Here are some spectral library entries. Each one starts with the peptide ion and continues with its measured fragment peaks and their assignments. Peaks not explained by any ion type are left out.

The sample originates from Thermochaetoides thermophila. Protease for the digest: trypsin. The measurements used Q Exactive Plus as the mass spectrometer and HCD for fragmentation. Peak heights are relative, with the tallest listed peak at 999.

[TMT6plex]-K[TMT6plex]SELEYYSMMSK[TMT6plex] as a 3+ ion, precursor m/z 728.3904
136.075=283 <Y immonium>
230.170=315 <cleaved tag>
337.732=48 <b(2) 2+>
376.274=258 <y(1)>
402.254=352 <b(3) 2+>
458.795=191 <b(4) 2+>
463.306=554 <y(2)>
523.317=999 <b(5) 2+>
587.428=38 <b(1)>
594.347=569 <y(3)>
604.849=755 <b(6) 2+>
686.379=396 <b(7) 2+>
686.882=410 <b(7) 2+ iso1>
720.891=183 <b(8)-H2O 2+>
721.393=280 <b(8)-H2O 2+ iso1>
722.722=174 <parent-NH3 3+>
725.388=330 <y(4)>
775.505=41 <a(3)>
786.409=99 <b(9)-H2O 2+>
786.912=107 <b(9)-H2O 2+ iso1>
794.408=42 <y(5)-H2O>
795.411=112 <b(9) 2+>
803.500=55 <b(3)>
812.419=685 <y(5)>
860.938=46 <b(10) 2+>
916.584=69 <b(4)>
975.484=358 <y(6)>
1017.631=42 <a(5)>
1045.629=283 <b(5)>
1138.546=173 <y(7)>
1180.695=32 <a(6)>
1181.700=34 <a(6) iso1>
1208.693=104 <b(6)>
1267.577=55 <y(8)>
1371.744=48 <b(7)>
1458.789=32 <b(8)>
Match probability: 99%

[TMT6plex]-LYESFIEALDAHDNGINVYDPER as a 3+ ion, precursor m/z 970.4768
110.071=223 <H immonium>
120.080=71 <F immonium>
175.118=159 <y(1)>
209.103=35 <internal-AH>
230.170=131 <cleaved tag>
243.133=33 <internal-IE>
253.092=42 <internal-HD>
315.258=37 <a(1)>
343.253=89 <b(1)>
383.204=38 <y(3)-H2O>
384.186=81 <y(3)-NH3>
401.213=999 <y(3)>
506.318=52 <b(2)>
516.239=47 <y(4)>
635.358=123 <b(3)>
679.303=87 <y(5)>
704.380=43 <b(4)-H2O>
714.827=119 <y(12) 2+>
722.391=141 <b(4)>
750.348=48 <y(13) 2+>
778.373=51 <y(6)>
809.916=43 <b(12) 2+>
841.463=42 <a(5)>
851.450=43 <b(5)-H2O>
858.427=34 <b(13)-H2O 2+>
867.431=143 <b(13) 2+>
869.459=378 <b(5)>
892.415=161 <y(7)>
924.454=67 <b(14) 2+>
952.964=126 <b(15) 2+>
964.466=42 <parent-H2O 3+>
964.803=91 <parent-NH3 3+>
982.542=240 <b(6)>
1005.494=44 <y(8)>
1009.503=70 <b(16) 2+>
1062.516=114 <y(9)>
1066.523=106 <b(17) 2+>
1111.584=225 <b(7)>
1116.060=63 <b(18) 2+>
1176.560=181 <y(10)>
1182.620=210 <b(8)>
1246.597=53 <b(20)-NH3 2+>
1255.107=131 <b(20) 2+>
1274.565=33 <y(11)-NH3>
1291.588=263 <y(11)>
1295.710=67 <b(9)>
1410.735=220 <b(10)>
1428.640=88 <y(12)>
1481.768=114 <b(11)>
1499.683=42 <y(13)>
Match probability: 99%

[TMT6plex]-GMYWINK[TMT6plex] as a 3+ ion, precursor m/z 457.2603
136.075=83 <Y immonium>
159.091=523 <W immonium>
230.170=217 <cleaved tag>
287.190=70 <b(1)>
376.274=360 <y(1)>
390.236=113 <a(2)>
418.231=401 <b(2)>
472.307=14 <y(2)-H2O>
473.290=132 <y(2)-NH3>
490.317=999 <y(2)>
553.299=314 <a(3)>
581.294=898 <b(3)>
586.372=33 <y(3)-NH3>
603.401=218 <y(3)>
739.379=284 <a(4)>
767.373=368 <b(4)>
Match probability: 99%

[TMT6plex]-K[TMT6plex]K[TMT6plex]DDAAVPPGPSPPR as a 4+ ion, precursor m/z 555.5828
155.081=26 <internal-PG>
175.119=40 <y(1)>
230.170=45 <cleaved tag>
252.133=51 <internal-PPG>
277.157=69 <y(5) 2+>
352.197=49 <y(3)-NH3>
353.908=28 <b(3) 3+>
354.194=229 <y(7) 2+>
369.224=78 <y(3)>
392.251=140 <b(4) 3+>
402.720=682 <y(8) 2+>
415.929=95 <b(5) 3+>
439.608=306 <b(6) 3+>
456.256=39 <y(4)>
472.631=322 <b(7) 3+>
504.982=39 <b(8) 3+>
530.359=75 <b(3) 2+>
553.308=147 <y(5)>
587.872=220 <b(4) 2+>
610.329=287 <y(6)>
623.391=149 <b(5) 2+>
658.909=999 <b(6) 2+>
690.355=26 <y(7)-NH3>
707.382=746 <y(7)>
708.444=785 <b(7) 2+>
804.435=300 <y(8)>
Match probability: 99%

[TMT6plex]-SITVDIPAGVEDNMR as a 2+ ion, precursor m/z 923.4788
175.118=110 <y(1)>
226.118=28 <internal-PAG>
230.169=290 <cleaved tag>
289.206=82 <a(1)>
306.158=26 <y(2)>
317.201=268 <b(1)>
402.290=115 <a(2)>
403.175=42 <y(3)-NH3>
420.201=345 <y(3)>
430.285=210 <b(2)>
454.228=30 <internal-PAGVE>
503.337=24 <a(3)>
513.321=32 <b(3)-H2O>
531.333=207 <b(3)>
535.227=113 <y(4)>
569.255=36 <internal-PAGVED>
602.410=38 <a(4)>
612.391=46 <b(4)-H2O>
630.401=104 <b(4)>
664.268=23 <y(5)>
727.417=24 <b(5)-H2O>
745.427=999 <b(5)>
820.361=51 <y(7)>
830.515=38 <a(6)>
858.512=380 <b(6)>
891.398=40 <y(8)>
914.472=87 <parent-H2O 2+>
971.424=72 <y(9)-NH3>
988.449=555 <y(9)>
1026.599=46 <b(8)>
1083.517=22 <y(10)-H2O>
1083.625=23 <b(9)>
1084.510=23 <y(10)-NH3>
1101.533=533 <y(10)>
1216.558=166 <y(11)>
1311.726=25 <b(11)>
1315.624=75 <y(12)>
1416.674=138 <y(13)>
1426.753=56 <b(12)>
1529.759=47 <y(14)>
Match probability: 99%